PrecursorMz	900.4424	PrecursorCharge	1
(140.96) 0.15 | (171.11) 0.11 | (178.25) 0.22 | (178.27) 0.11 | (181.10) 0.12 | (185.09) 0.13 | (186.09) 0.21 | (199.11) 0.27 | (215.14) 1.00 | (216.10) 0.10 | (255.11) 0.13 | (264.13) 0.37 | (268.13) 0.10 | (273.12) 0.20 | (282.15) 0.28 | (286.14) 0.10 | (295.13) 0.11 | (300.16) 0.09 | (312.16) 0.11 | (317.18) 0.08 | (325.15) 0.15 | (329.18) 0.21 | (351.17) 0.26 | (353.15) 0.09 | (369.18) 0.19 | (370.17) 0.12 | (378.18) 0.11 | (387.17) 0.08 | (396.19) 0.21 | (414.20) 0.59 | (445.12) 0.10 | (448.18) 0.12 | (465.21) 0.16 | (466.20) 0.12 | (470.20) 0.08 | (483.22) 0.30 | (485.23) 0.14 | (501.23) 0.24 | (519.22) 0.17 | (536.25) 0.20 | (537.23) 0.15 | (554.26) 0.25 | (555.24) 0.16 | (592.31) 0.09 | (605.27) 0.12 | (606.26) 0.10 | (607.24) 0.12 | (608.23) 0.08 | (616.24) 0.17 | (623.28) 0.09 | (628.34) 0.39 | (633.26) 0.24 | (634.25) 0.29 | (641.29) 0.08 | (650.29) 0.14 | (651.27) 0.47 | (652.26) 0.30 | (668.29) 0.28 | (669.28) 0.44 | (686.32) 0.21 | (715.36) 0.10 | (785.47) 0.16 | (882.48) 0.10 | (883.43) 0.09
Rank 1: ANSPTTNPV (secure)
Calculated mass: 899.4349 Da | Precursor mass error: +0.3 ppm | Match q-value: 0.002 | Precursor neutral mass: 899.435 Da
Assignments:
(140.96) 0.15 (unassigned) | (171.11) 0.11 (unassigned) | (178.25) 0.22 (unassigned) | (178.27) 0.11 (unassigned) | (181.10) 0.12 (unassigned) | (185.09) 0.13 (unassigned) | (186.09) 0.21 (b2) | (199.11) 0.27 (unassigned) | (215.14) 1.00 (y2) | (216.10) 0.10 (unassigned) | (255.11) 0.13 (unassigned) | (264.13) 0.37 (unassigned) | (268.13) 0.10 (internal SPT-H2O) | (273.12) 0.20 (b3) | (282.15) 0.28 (internal PTT-H2O) | (286.14) 0.10 (internal SPT) | (295.13) 0.11 (unassigned) | (300.16) 0.09 (internal PTT) | (312.16) 0.11 (unassigned) | (317.18) 0.08 (unassigned) | (325.15) 0.15 (unassigned) | (329.18) 0.21 (y3) | (351.17) 0.26 (unassigned) | (353.15) 0.09 (b4-NH3) | (369.18) 0.19 (unassigned) | (370.17) 0.12 (b4) | (378.18) 0.11 (unassigned) | (387.17) 0.08 (unassigned) | (396.19) 0.21 (unassigned) | (414.20) 0.59 (internal PTTN) | (445.12) 0.10 (unassigned) | (448.18) 0.12 (unassigned) | (465.21) 0.16 (unassigned) | (466.20) 0.12 (unassigned) | (470.20) 0.08 (unassigned) | (483.22) 0.30 (unassigned) | (485.23) 0.14 (unassigned) | (501.23) 0.24 (unassigned) | (519.22) 0.17 (unassigned) | (536.25) 0.20 (unassigned) | (537.23) 0.15 (unassigned) | (554.26) 0.25 (b6-H2O) | (555.24) 0.16 (b6-NH3) | (592.31) 0.09 (unassigned) | (605.27) 0.12 (unassigned) | (606.26) 0.10 (unassigned) | (607.24) 0.12 (unassigned) | (608.23) 0.08 (unassigned) | (616.24) 0.17 (unassigned) | (623.28) 0.09 (unassigned) | (628.34) 0.39 (y6) | (633.26) 0.24 (unassigned) | (634.25) 0.29 (unassigned) | (641.29) 0.08 (unassigned) | (650.29) 0.14 (unassigned) | (651.27) 0.47 (unassigned) | (652.26) 0.30 (unassigned) | (668.29) 0.28 (b7-H2O) | (669.28) 0.44 (b7-NH3) | (686.32) 0.21 (b7) | (715.36) 0.10 (y7) | (785.47) 0.16 (unassigned) | (882.48) 0.10 (unassigned) | (883.43) 0.09 (precursor-NH3)

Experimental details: The sample was sourced from Homo sapiens. Digestion: none; peptides measured without protease treatment. The fragmentation method was HCD.